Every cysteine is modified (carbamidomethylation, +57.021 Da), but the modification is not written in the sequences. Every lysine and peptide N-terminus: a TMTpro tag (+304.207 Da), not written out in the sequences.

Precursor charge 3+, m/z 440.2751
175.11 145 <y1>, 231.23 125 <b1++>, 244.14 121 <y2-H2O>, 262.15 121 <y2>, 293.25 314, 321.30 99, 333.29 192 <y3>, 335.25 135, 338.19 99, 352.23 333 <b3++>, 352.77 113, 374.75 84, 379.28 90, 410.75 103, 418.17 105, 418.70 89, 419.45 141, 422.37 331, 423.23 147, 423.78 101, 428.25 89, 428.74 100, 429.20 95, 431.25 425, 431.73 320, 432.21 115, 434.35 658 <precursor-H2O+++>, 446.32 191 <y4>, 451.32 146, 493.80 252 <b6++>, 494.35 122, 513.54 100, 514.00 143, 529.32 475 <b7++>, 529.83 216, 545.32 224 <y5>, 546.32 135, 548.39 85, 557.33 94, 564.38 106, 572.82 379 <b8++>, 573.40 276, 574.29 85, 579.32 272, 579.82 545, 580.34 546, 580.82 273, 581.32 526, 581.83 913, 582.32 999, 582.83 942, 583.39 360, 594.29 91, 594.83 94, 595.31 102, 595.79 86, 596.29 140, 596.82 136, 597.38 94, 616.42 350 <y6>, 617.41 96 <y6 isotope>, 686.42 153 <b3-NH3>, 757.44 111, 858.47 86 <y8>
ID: RLEAVLASR
Estimated confidence: 0.99
Modified residues: only the fixed ones
Calculated monoisotopic mass: 1317.8053 Da
Precursor mass error: -1.4 ppm
Share of listed intensity explained: 26%
Protein match: Nucleolar complex protein 4 homolog (NOC4L, Q9BVI4)
Neutral mass: 1317.803 Da
Stretches of unproven order: L2-E3

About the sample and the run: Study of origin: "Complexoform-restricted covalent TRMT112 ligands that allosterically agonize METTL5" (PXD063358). Derived from Homo sapiens. Sample conditions: strain: Ramos; material: cells; extract: streptavidin enrichment of probe-labelled proteins (protein-directed ABPP); method: TMT multiplex, MS3, Orbitrap; multiplexed conditions: DMSO or competitors FWG-1A, FWG-1B, FWG-2A, FWG-2B (50 µM, 3 h) followed by alkyne probes FWG-3A, FWG-3B, FWG-4A, FWG-4B (10 µM, 1 h); fraction: 08. Proteolysis was carried out with trypsin. MS/MS fragmentation: CID. The fragment scans are low resolution (about ±0.5 m/z).